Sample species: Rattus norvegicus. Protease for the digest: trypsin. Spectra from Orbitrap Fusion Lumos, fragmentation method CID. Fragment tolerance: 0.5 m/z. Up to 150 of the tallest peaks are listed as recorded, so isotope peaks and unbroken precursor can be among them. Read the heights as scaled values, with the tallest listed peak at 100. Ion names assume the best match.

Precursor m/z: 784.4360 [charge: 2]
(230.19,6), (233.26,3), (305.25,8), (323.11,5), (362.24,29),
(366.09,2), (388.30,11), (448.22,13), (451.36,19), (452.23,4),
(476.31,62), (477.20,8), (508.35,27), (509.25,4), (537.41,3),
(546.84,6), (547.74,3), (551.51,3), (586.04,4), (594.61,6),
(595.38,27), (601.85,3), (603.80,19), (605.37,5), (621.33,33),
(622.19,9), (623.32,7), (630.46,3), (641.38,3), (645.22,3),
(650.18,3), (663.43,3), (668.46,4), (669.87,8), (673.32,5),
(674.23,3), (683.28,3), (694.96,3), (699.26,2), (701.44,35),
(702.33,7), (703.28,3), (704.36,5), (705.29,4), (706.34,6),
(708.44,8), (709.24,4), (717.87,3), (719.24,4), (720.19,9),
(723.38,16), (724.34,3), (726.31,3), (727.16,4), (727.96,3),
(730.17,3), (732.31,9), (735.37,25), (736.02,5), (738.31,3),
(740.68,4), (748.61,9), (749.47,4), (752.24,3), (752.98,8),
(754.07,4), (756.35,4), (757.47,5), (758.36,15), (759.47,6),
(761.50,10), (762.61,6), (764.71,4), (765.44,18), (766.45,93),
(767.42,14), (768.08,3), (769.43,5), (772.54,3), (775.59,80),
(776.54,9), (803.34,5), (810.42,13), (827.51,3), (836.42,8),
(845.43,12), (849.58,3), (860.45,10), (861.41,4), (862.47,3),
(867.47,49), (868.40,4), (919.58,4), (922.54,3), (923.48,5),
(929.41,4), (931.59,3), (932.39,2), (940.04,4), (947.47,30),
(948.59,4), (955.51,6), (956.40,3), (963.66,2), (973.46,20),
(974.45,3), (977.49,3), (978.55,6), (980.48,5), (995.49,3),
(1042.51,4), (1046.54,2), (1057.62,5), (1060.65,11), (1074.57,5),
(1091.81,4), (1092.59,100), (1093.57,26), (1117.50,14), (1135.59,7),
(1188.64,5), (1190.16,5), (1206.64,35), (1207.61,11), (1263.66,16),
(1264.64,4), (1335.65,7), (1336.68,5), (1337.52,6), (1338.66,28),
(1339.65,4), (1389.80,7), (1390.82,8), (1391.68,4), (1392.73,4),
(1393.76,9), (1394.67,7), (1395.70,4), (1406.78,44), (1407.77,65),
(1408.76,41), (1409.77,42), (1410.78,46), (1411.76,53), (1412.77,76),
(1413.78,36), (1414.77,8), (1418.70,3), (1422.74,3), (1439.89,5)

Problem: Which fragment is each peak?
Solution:
- y1, 451.36
- y2, 508.35
- y3, 595.38
- y4, 723.38
- y5, 810.42
- y6, 867.47
- y7, 995.49
- y8, 1092.59
- y9, 1206.64
- y9^2, 603.80
- b1, 362.24
- b2, 476.31
- b4, 701.44
- b5, 758.36
- b6, 845.43
- b7, 973.46
- b8, 1060.65
- b9, 1117.50
- y7-H2O, 977.49
- y7-NH3, 978.55
- y8-H2O, 1074.57
- y9-H2O, 1188.64
- b6-H2O, 827.51
- b7-H2O, 955.51
- b8-H2O, 1042.51
- a2, 448.22
- p-H2O^2, 775.59
- y1+i, 452.23
- b2+i, 477.20
- y2+i, 509.25
- b4+i, 702.33
- y4+i, 724.34
- b5+i, 759.47
- y6+i, 868.40
- b7+i, 974.45
- y8+i, 1093.57
- y9+i, 1207.61

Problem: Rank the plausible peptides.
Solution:
#1 [TMTpro]-GNPQGSQSGK[TMTpro]: confident